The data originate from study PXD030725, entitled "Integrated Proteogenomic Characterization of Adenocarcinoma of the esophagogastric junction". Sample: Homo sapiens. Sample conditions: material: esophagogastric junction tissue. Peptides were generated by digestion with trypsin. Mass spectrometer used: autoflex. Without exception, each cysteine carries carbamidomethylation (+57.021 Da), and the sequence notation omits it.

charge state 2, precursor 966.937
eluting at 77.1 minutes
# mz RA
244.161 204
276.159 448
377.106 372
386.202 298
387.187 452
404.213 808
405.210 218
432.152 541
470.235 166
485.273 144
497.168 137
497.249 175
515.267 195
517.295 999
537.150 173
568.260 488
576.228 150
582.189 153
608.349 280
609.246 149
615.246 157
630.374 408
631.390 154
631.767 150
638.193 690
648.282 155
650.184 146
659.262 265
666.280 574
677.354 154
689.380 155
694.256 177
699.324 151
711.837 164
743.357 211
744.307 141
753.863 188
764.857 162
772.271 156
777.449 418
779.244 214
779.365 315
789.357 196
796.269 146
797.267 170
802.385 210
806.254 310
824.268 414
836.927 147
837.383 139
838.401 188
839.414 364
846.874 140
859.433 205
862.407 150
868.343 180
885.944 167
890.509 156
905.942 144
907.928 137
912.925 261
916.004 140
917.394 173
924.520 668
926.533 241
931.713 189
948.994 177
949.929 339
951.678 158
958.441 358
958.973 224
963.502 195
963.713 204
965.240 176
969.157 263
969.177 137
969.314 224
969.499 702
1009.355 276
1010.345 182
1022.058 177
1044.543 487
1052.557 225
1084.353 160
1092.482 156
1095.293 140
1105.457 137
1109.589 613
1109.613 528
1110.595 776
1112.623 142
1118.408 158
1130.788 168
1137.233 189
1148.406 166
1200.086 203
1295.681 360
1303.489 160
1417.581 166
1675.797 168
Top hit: TCCTDWGQFFLIQEK, 99%
Elemental formula: C86H125N21O26S2; Intensity explained: 33%; Bond coverage: 9 of 14; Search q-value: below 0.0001; Neutral mass: 1931.859 Da; Stretches of unproven order: T1-D5, E14-K15
Peak annotations: 517.295 [y4]; 404.213 [y3]; 1110.595 [y9 isotope]; 638.193 [b5]; 924.520 [y7]; 1109.589 [y9]; 387.187 [y3-NH3]; 276.159 [y2]; 777.449 [y6]; 824.268 [b6]; 630.374 [y5]; 1295.681 [y10]; 806.254 [b6-H2O]; 386.202 [y3-H2O]; 1009.355 [b8]; 1052.557 [y8]; 1303.489 [b10]; 796.269 [a6]